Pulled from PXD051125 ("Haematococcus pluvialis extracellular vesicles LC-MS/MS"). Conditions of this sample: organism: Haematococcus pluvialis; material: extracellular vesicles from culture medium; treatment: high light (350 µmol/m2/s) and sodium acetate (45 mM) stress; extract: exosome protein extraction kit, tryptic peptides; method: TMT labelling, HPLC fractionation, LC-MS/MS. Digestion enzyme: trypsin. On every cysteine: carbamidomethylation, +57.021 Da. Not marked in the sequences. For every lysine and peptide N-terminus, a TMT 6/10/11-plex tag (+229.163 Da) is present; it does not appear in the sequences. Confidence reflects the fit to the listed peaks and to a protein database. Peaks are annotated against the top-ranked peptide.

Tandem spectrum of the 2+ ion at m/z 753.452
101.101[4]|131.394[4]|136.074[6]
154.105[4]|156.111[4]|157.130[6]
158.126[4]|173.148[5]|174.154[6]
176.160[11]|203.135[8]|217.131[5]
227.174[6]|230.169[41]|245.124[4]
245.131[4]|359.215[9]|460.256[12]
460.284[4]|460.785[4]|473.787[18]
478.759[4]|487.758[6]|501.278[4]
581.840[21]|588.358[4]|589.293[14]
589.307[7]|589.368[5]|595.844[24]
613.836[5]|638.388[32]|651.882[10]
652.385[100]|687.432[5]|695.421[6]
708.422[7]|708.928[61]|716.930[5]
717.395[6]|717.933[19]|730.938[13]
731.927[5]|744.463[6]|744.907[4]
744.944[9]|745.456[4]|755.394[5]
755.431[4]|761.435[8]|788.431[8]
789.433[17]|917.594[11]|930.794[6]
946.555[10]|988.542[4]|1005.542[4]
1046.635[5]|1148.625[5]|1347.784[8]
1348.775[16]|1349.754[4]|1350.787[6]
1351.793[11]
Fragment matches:
m/z 203.135: y2
m/z 230.169: tag ion
m/z 359.215: b1
m/z 460.256: b2
m/z 473.787: b4^2
m/z 588.358: internal TEK
m/z 589.307: b3
m/z 595.844: b6^2
m/z 652.385: b7^2
m/z 708.928: b8^2
m/z 744.944: prec-17^2
m/z 917.594: y6
m/z 946.555: b4
m/z 1046.635: y7
Candidates:
#1 ETEKPFLLA: confident
Modifications: only the fixed ones
Bonds covered: 7 of 8
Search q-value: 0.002
From protein: Elongation factor Tu, chloroplastic (tufA, A0A2K9YRK3)
Observed mass: 1504.889 Da
Order taken from the database: P5-F6